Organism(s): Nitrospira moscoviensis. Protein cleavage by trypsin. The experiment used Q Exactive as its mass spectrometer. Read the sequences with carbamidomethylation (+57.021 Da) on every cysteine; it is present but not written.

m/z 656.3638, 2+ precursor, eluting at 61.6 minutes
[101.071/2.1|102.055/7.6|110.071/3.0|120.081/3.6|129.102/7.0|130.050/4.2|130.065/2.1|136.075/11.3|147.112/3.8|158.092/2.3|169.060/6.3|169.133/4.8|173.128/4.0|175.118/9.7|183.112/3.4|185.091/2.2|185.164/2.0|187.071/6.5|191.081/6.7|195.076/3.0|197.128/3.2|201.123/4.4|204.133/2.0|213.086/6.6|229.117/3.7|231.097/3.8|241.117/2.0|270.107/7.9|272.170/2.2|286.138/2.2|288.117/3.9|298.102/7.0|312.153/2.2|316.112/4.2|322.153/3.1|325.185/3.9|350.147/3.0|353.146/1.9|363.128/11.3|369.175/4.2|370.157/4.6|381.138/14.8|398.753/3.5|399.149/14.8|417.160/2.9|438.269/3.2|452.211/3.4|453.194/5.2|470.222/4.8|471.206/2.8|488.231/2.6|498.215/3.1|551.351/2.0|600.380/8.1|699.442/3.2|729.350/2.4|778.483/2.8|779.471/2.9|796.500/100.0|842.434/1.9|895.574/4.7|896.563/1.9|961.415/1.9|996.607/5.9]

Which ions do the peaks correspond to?
175.118  y1 +R
600.380  y6
699.442  y7 +V
796.500  y8 +P
398.753  y8(2+)
895.574  y9 +V
996.607  y10 +T
187.071  b2 +EG
316.112  b3 +E
417.160  b4 +T
158.092  y1-NH3
779.471  y8-NH3
169.060  b2-H2O
298.102  b3-H2O
399.149  b4-H2O
498.215  b5-H2O
102.055  a1
288.117  a3
169.133  VP-CO internal
173.128  TV-CO internal
183.112  TV-H2O internal
197.128  VP internal
201.123  TV internal
213.086  ET-H2O internal
231.097  ET internal
325.185  PVGA internal
438.269  PVGAL internal
551.351  PVGALL internal

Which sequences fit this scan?
  EGETVPVGALLAR - confident